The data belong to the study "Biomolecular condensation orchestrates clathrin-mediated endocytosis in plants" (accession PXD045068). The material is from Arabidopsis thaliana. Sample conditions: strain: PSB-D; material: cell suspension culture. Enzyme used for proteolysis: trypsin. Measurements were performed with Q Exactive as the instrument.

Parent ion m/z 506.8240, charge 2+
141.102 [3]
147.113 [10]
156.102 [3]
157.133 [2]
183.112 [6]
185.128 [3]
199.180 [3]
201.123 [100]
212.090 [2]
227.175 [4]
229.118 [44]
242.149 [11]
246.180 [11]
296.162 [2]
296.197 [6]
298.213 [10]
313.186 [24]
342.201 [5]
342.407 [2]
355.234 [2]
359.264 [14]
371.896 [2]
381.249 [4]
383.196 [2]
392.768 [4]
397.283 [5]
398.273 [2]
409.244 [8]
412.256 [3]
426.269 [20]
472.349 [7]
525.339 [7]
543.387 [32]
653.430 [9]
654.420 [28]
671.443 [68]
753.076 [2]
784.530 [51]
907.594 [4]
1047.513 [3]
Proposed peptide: DLIQALLVK
Probability correct: 99%
Modifications: none; Mass error: +0.6 ppm; Matched intensity: 87%; Backbone bonds with an ion: 7 of 8; Residues the ladder does not order: D1-L2
Fragment ions: 201.123 a2, 671.443 y6, 784.530 y7, 229.118 b2, 543.387 y5, 654.420 y6-NH3, 313.186 int IQA, 426.269 int LIQA, 359.264 y3, 246.180 y2, 242.149 int IQ, 298.213 int ALL, 147.113 y1, 472.349 y4, 397.283 int ALLV, 342.201 b3, 392.768 y7^2+, 227.175 int LI, 185.128 int AL, 199.180 int LI-CO, 355.234 int LIQ, 157.133 int AL-CO